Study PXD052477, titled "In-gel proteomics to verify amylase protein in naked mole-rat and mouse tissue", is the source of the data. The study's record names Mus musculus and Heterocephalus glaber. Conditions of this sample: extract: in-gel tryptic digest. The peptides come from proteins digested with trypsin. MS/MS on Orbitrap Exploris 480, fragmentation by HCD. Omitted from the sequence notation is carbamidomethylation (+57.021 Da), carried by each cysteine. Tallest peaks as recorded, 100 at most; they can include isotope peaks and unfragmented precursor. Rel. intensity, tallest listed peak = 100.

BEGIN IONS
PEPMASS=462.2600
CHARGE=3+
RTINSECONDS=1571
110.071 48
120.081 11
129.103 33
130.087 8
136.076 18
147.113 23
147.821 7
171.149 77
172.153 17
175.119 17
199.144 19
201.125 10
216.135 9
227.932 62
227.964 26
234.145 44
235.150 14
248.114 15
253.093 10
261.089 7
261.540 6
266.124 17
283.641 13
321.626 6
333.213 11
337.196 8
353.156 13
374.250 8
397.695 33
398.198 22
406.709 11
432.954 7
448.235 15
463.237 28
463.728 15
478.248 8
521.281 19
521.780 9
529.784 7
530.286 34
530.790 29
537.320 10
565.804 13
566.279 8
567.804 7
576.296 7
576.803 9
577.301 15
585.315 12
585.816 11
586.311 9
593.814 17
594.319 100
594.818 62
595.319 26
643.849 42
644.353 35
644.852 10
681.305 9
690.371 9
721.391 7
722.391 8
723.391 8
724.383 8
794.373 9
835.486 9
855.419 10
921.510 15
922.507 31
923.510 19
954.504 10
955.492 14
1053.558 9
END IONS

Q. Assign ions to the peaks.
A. Imm-H at 110.071, y1-H2O at 129.103, y1-NH3 at 130.087, y1 at 147.113, a2 at 171.149, a2+i at 172.153, b2 at 199.144, y2-H2O at 216.135, y2 at 234.145, y2+i at 235.150, internal-GAH at 266.124, y3 at 333.213, internal-GAHS at 353.156, y9-NH3^2 at 521.281, y9-NH3^2+i at 521.780, y9^2 at 529.784, b11-NH3^2 at 567.804, y11^2 at 593.814, y6 at 721.391, b9 at 921.510

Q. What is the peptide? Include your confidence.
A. VVGAHSLKEMVSK (99%)

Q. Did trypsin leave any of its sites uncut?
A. Missed cleavages: 1; C-terminal to K8.

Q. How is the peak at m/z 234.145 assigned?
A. At m/z 234.145 the ion is y2, which denotes the last 2 residues (SK), charge 1+.

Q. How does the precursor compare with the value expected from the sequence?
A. Using the theoretical m/z of 462.2588, one obtains an error of +2.7 ppm.

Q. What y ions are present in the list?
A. y1, y2, y3, y6, y9 and y11.